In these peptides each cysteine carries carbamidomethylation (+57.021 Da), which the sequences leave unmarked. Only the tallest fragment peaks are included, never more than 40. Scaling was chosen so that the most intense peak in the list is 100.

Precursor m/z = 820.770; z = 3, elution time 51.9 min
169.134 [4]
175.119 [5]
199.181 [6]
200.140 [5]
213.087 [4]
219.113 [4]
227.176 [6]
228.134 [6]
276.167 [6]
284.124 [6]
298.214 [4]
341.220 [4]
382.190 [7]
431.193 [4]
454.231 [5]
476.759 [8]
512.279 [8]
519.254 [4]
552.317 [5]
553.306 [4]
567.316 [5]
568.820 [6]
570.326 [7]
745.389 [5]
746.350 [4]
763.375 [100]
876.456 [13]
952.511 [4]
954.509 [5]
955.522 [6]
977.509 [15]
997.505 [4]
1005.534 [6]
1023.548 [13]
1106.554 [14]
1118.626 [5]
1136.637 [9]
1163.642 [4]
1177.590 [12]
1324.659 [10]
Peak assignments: 175.12 is y1+, 200.14 is a2+, 219.11 is internal-FA, 228.13 is b2+, 276.17 is y2+, 341.22 is b3+, 382.19 is y6++, 454.23 is internal-QPVE, 519.25 is y4+, 552.32 is b5-H2O+, 553.31 is b5-NH3+, 567.32 is internal-PVEGAI, 570.33 is b5+, 746.35 is y6-NH3+, 763.38 is y6+, 876.46 is y7+, 952.51 is b9+, 977.51 is y8+, 1005.53 is b10-H2O+, 1023.55 is b10+, 1106.55 is y9+, 1118.63 is b11-H2O+, 1136.64 is b11+, 1177.59 is y10+, 1324.66 is y11+
Interpretation: QVLTQPVEGAIFAETIPFNETR
Probability: 99%
Explained intensity: 78% | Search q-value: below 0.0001 | Measured neutral mass: 2459.288 Da | Residues whose order the peaks leave open: Q1-V2, T4-Q5, P6-G9, P17-F18, N19-E20

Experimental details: Organism(s): Burkholderia sp. H5.7(2011). Conditions of this sample: strain: SRS-46; genome: SAMN08567954; material: cells; treatment: untreated (no uranium); dose: 0 µM uranium; time: 1 day; medium: 4 M medium with 0.04% yeast extract. Digestion of the proteins employed trypsin. Acquired on Q Exactive.